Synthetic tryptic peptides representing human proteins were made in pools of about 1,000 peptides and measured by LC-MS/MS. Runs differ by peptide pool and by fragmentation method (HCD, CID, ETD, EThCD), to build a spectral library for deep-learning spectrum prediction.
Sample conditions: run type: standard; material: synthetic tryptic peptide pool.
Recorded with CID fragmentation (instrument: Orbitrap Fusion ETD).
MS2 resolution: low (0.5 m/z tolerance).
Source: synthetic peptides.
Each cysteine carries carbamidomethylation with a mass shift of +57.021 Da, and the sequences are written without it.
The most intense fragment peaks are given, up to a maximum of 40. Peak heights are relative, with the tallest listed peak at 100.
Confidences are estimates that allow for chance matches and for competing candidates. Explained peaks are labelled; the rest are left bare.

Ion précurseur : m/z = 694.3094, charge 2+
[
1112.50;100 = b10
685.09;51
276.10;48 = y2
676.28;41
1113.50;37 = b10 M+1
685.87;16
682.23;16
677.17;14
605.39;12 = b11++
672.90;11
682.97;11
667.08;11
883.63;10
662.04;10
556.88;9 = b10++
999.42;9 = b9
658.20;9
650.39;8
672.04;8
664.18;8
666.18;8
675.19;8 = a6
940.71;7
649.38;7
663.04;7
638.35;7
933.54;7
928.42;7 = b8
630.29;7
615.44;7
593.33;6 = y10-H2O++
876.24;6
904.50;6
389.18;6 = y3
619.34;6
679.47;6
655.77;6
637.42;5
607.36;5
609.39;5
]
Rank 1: SPDSCRPQALPC
Probability: 99%
Close rivals: n/a
PTMs: only the fixed ones; Calculated mass: 1386.6020 Da; Mass error: +1.6 ppm; Backbone bonds with an ion: 4 of 11; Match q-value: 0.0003; Precursor neutral mass: 1386.604 Da